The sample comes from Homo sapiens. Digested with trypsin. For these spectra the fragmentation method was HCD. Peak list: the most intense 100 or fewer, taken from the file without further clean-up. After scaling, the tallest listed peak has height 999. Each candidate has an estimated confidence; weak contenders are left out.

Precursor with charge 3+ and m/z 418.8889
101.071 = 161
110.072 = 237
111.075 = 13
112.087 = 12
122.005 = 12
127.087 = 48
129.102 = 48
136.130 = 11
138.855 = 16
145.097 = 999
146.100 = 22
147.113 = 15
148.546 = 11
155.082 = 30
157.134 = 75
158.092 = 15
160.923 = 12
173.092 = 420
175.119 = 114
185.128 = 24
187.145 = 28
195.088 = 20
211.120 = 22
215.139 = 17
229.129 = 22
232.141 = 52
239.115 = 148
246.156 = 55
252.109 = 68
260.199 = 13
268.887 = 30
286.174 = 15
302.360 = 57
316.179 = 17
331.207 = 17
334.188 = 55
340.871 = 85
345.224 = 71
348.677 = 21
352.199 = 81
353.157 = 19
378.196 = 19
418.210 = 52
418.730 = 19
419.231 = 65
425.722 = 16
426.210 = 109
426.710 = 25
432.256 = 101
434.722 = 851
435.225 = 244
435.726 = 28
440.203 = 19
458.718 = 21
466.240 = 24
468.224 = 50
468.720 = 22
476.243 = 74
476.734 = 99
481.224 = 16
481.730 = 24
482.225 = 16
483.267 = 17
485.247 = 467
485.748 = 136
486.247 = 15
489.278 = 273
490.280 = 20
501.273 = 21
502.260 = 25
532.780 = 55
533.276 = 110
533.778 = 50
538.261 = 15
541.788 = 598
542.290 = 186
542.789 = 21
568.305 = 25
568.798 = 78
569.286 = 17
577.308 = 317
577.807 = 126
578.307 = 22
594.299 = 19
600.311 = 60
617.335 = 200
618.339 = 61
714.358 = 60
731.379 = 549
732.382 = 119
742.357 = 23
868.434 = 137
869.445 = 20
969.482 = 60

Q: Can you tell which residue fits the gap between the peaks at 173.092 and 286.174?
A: Observed difference: 113.082. Matching residue: leucine or isoleucine (L/I). Residue mass: 113.084.

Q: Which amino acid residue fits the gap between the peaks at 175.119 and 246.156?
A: The observed gap, 71.037, agrees with the residue mass of alanine (A), 71.037.

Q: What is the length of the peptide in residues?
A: It has 12 residues.

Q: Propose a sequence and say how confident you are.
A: TALTHNQGSVAR
Confidence: secure

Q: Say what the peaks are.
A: 101.07 (immonium Q); 110.07 (immonium H); 111.08 (immonium H M+1); 112.09 (immonium R-NH3); 145.10 (a2); 146.10 (a2 M+1); 155.08 (b2-H2O); 157.13 (AL-CO internal); 158.09 (y1-NH3); 173.09 (b2); 175.12 (y1); 185.13 (AL internal); 187.15 (LT-CO internal); 211.12 (TH-CO internal); 215.14 (LT internal); 229.13 (y2-NH3); 239.12 (TH internal); 246.16 (y2); 252.11 (HN internal); 286.17 (b3); 334.19 (LTH-H2O internal); 345.22 (y3); 352.20 (LTH internal); 353.16 (THN internal); 425.72 (y8-H2O++); 426.21 (y8-NH3++); 426.71 (y8-NH3++ M+1); 432.26 (y4); 434.72 (y8++); 435.23 (y8++ M+1); 435.73 (y8++ M+2); 466.24 (LTHN internal); 476.24 (y9-H2O++); 476.73 (y9-NH3++); 485.25 (y9++); 485.75 (y9++ M+1); 486.25 (y9++ M+2); 489.28 (y5); 490.28 (y5 M+1); 532.78 (y10-H2O++); 533.28 (y10-NH3++); 533.78 (y10-NH3++ M+1); 541.79 (y10++); 542.29 (y10++ M+1); 542.79 (y10++ M+2); 568.31 (y11-H2O++); 568.80 (y11-NH3++); 577.31 (y11++); 577.81 (y11++ M+1); 578.31 (y11++ M+2); 600.31 (y6-NH3); 617.34 (y6); 618.34 (y6 M+1); 714.36 (y7-NH3); 731.38 (y7); 732.38 (y7 M+1); 868.43 (y8); 869.45 (y8 M+1); 969.48 (y9)